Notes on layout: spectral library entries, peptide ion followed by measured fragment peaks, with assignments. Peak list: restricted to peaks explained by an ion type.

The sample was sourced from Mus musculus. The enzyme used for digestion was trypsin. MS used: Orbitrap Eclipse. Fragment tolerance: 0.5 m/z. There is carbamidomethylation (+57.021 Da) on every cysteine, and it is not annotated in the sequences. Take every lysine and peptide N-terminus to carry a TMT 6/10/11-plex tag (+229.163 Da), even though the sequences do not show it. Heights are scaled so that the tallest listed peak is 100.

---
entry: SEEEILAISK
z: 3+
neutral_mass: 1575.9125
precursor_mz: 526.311
mz: [317.1, 359.3, 376.3, 377.2, 409.3, 418.3, 446.2, 463.3, 464.4, 465.7, 547.2, 575.2, 576.5, 647.4, 648.5, 676.3, 704.3, 705.5, 760.4, 761.6, 789.4, 817.4, 818.4, 930.5, 931.4, 1001.5]
y: [3, 3, 33, 4, 5, 5, 8, 95, 18, 5, 4, 14, 48, 34, 5, 5, 100, 19, 8, 2, 10, 81, 25, 24, 7, 17]
ann: ["b1", "y1-NH3", "y1", "y1 M+1", "b5(2+)", "a2", "b2", "y2", "y2 M+1", "b6(2+)", "a3", "b3", "y3", "y4", "y4 M+1", "a4", "b4", "b4 M+1", "y5", "y5 M+1", "a5", "b5", "b5 M+1", "b6", "b6 M+1", "b7"]
Confidence: 0.99

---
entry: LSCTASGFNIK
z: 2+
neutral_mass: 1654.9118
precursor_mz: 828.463
mz: [315.3, 343.4, 376.3, 402.3, 430.3, 489.5, 562.3, 572.3, 586.4, 590.4, 603.4, 663.5, 673.3, 691.5, 734.4, 744.4, 750.5, 762.5, 807.5, 819.7, 849.6, 888.4, 894.7, 906.5, 907.4, 965.6, 1053.6, 1066.6, 1139.6, 1167.5, 1168.5, 1226.7, 1252.7, 1280.7, 1313.7, 1314.6]
y: [61, 82, 100, 15, 39, 45, 25, 7, 10, 35, 48, 23, 7, 49, 14, 8, 27, 44, 30, 35, 34, 8, 50, 40, 8, 27, 30, 20, 11, 69, 17, 17, 11, 20, 51, 8]
ann: ["a1", "b1", "y1", "a2", "b2", "y2", "a3", "b3-H2O", "y3-NH3", "b3", "y3", "a4", "b4-H2O", "b4", "a5", "b5-H2O", "y4", "b5", "y5", "precursor-H2O(2+)", "b6", "b7-H2O", "y6", "b7", "b7 M+1", "y7", "b8", "y8", "a9", "b9", "b9 M+1", "y9", "a10", "b10", "y10", "y10 M+1"]
Confidence: 0.99

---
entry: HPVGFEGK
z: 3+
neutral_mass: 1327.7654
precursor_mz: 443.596
mz: [310.7, 339.2, 367.2, 368.2, 376.3, 377.2, 433.3, 434.2, 436.3, 464.3, 535.3, 562.3, 620.4, 621.3, 709.4, 766.4, 865.5]
y: [7, 21, 100, 14, 58, 7, 44, 11, 5, 5, 3, 27, 13, 3, 5, 25, 2]
ann: ["b4(2+)", "a1", "b1", "b1 M+1", "y1", "y1 M+1", "y2", "y2 M+1", "a2", "b2", "a3", "y3", "b4", "b4 M+1", "y4", "y5", "y6"]
Confidence: 0.99